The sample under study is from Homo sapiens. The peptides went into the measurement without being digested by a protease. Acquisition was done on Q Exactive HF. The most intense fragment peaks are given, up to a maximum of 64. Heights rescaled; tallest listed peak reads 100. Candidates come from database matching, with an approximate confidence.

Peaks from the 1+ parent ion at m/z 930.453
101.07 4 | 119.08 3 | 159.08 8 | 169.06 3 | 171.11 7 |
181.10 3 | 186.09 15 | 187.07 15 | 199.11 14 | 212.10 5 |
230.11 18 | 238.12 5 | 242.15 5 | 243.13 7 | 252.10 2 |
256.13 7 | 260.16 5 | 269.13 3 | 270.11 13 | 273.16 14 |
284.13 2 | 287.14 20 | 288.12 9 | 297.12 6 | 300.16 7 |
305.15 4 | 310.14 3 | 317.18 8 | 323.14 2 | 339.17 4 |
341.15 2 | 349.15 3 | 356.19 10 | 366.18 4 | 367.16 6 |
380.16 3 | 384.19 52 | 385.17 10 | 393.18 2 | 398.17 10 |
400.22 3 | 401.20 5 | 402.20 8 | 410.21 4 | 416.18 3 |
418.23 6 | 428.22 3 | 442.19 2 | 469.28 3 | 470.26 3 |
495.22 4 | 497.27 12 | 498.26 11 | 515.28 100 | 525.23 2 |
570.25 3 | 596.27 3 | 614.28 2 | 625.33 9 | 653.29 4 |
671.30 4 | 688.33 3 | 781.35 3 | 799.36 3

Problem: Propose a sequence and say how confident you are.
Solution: GETQPTGQI
Match probability: 99%

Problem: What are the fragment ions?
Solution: 515.28 (y5+); 384.19 (int(QPTG)); 287.14 (int(TGQ)); 230.11 (int(TQ)); 186.09 (int(GQ)); 187.07 (b2+); 199.11 (int(PT)); 497.27 (y5-H2O+); 498.26 (y5-NH3+); 398.17 (b4-H2O+); 625.33 (y6-H2O+); 288.12 (b3+); 317.18 (y3+); 159.08 (a2+); 256.13 (int(PTG)); 171.11 (int(PT-CO)); 418.23 (y4+); 238.12 (int(PTG-H2O)); 242.15 (y2-H2O+); 260.16 (y2+); 401.20 (y4-NH3+); 212.10 (int(TQ-H2O)); 653.29 (b7-H2O+); 495.22 (b5-H2O+); 671.30 (b7+); 101.07 (Q immonium); 416.18 (b4+); 781.35 (b8-H2O+); 269.13 (int(TGQ-H2O)); 400.22 (y4-H2O+); 799.36 (b8+); 428.22 (int(TQPT)); 596.27 (b6-H2O+); 181.10 (int(PT-H2O)); 614.28 (b6+)

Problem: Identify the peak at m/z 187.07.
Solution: That's b2+ at m/z 187.07, in other words the first 2 residues (GE), charge 1+.